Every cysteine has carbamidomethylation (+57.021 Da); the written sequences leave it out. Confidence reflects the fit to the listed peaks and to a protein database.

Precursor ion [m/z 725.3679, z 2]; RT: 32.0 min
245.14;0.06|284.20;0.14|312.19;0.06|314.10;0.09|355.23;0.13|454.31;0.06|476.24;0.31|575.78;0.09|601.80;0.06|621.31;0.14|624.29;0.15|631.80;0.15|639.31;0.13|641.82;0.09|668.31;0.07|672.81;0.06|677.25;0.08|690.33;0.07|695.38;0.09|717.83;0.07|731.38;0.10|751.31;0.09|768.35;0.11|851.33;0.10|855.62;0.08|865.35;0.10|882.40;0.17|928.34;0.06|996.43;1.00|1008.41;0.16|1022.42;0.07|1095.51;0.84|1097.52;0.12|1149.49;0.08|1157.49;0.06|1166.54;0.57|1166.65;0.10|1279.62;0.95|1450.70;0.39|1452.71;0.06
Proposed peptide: AVLAVNNEYTNNK
How sure: 0.99
Elemental formula: C62H100N18O22; Share of listed intensity explained: 64%; Bonds covered: 8 of 12; Stretches of unproven order: A1-V2, T10-K13
Identified fragments: 284.20 (b3), 355.23 (b4), 454.31 (b5), 476.24 (y4), 631.80 (y11-NH3(2+)), 639.31 (y5), 768.35 (y6), 865.35 (y7-NH3), 882.40 (y7), 996.43 (y8), 1095.51 (y9), 1166.54 (y10), 1279.62 (y11)

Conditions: The sample was digested using trypsin. Measurements were performed with timsTOF Pro as the instrument.